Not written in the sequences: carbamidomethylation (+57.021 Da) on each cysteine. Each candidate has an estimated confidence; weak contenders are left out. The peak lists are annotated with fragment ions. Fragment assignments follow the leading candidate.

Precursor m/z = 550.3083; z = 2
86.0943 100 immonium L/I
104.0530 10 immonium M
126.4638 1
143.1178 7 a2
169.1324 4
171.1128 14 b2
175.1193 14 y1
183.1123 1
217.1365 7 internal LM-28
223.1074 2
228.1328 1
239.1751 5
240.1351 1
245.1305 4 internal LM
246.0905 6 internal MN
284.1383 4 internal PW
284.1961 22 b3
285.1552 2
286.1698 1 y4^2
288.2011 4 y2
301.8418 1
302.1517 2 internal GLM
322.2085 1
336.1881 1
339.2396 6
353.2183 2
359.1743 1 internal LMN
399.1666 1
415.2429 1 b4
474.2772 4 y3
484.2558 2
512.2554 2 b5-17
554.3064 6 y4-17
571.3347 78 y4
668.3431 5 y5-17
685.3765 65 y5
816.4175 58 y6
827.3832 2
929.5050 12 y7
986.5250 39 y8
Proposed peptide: LGLMNPWLR
Est. probability: 99%
PTMs: none | Precursor error: +1.1 ppm | Explained intensity: 93% | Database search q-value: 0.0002 | From protein: Carbonic anhydrase (cas2, C1L336) | Location: 186-194 | Stretches of unproven order: none

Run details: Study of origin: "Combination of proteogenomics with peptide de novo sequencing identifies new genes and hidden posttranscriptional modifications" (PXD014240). The origin of the sample is Sordaria macrospora. Sample conditions: strain: R19027 (wild type); genotype: wild type; genome: PRJNA391581; material: mycelium; time: 7 days; medium: BMM liquid medium; method: trypsin digestion, pH 8. The protease used was trypsin.